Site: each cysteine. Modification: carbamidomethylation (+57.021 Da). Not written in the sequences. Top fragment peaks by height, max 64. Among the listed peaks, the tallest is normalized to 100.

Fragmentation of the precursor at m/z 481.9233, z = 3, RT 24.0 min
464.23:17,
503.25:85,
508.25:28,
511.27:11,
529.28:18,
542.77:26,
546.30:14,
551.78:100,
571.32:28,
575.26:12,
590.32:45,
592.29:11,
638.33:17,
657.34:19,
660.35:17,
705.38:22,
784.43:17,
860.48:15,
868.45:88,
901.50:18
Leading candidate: ELVPHYLQESTK
Reliability: near certain, 99%
Chemical formula: C65H102N16O21; Precursor mass error: +5.2 ppm; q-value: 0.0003; Measured neutral mass: 1442.748 Da; Order taken from the database: E1-V3, Q8-K12
Fragment annotation: 503.25 = y8²⁺, 551.78 = y9²⁺, 575.26 = y5-NH3, 592.29 = y5, 705.38 = y6, 868.45 = y7

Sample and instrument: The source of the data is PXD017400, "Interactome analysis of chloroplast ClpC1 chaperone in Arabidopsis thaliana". In terms of species, the sample is from Arabidopsis thaliana. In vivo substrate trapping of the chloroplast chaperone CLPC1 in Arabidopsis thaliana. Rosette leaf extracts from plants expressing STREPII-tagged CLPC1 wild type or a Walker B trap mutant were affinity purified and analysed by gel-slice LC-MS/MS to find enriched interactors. Sample details: material: rosette leaf, StrepTactin affinity eluate. Peptides were produced with trypsin as the protease. Instrument | Q Exactive.